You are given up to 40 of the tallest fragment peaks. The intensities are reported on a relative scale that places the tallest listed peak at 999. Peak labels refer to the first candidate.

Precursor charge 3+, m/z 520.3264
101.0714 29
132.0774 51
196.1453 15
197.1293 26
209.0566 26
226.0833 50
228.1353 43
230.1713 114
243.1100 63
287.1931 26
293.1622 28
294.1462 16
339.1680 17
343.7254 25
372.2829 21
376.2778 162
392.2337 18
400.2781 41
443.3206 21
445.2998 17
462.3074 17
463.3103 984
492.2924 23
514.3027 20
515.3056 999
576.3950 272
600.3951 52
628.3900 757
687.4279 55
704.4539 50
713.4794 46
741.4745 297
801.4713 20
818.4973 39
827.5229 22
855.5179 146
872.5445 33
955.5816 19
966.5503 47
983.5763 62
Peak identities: 101.07 [imm(Q)], 228.14 [int LN], 230.17 [whole tag], 243.11 [int NQ], 287.19 [b_1], 343.73 [y_4-H2O 2+], 372.28 [a_2], 376.28 [y_1], 400.28 [b_2], 445.30 [y_2-H2O], 463.31 [y_2], 515.31 [b_3], 576.40 [y_3], 600.40 [a_4], 628.39 [b_4], 687.43 [y_4-NH3], 704.45 [y_4], 713.48 [a_5], 741.47 [b_5], 801.47 [y_5-NH3], 818.50 [y_5], 827.52 [a_6], 855.52 [b_6], 955.58 [a_7], 966.55 [b_7-NH3], 983.58 [b_7]
Putative peptide: [TMT6plex]-GLDILNQISK[TMT6plex]
Confidence: almost certain, 99%
Calculated monoisotopic mass: 1557.9496 Da | Precursor error: +5.0 ppm | Intensity explained: 92% | Observed mass: 1557.957 Da

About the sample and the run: Organism(s): Desulfitobacterium hafniense DCB-2. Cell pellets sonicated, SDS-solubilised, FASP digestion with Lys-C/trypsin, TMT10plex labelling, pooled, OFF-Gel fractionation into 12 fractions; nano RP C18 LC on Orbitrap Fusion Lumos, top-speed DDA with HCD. Experimental condition: strain: DCB-2; material: cells; extract: OFF-Gel peptide fraction; fraction: 06. For digestion, trypsin was used. The mass spectrometer used was Orbitrap Fusion Lumos, with HCD as the fragmentation method.